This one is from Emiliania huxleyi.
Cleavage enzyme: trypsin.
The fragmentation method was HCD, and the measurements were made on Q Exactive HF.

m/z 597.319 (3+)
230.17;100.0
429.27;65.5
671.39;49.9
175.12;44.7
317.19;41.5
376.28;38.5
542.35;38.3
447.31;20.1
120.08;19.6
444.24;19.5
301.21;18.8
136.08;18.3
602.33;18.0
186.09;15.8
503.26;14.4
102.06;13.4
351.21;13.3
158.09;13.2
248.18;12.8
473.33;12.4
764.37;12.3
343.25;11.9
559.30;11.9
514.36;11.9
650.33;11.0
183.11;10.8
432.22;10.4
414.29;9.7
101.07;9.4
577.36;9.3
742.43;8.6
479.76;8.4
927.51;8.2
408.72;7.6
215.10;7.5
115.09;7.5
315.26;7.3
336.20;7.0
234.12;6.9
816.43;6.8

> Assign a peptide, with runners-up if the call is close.
(tmt)-AQIEAGQVNFADAAR
Chance of being right: 0.99

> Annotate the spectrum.
cleaved tag (230.17) | b(2) (429.27) | b(4) (671.39) | y(1) (175.12) | y(3) (317.19) | b(3) (542.35) | imm(F) (120.08) | b(1) (301.21) | internal-GQ (186.09) | y(5) (503.26) | imm(E) (102.06) | y(1)-NH3 (158.09) | y(7) (764.37) | a(3) (514.36) | y(6) (650.33) | y(4) (432.22) | imm(Q) (101.07) | b(5) (742.43) | b(7) (927.51)

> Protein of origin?
Peptidyl-prolyl cis-trans isomerase (EHUX00137_LOCUS20274, A0A7S3SG56), residues 86 to 100; the same sequence is also encoded elsewhere (other genes: 1).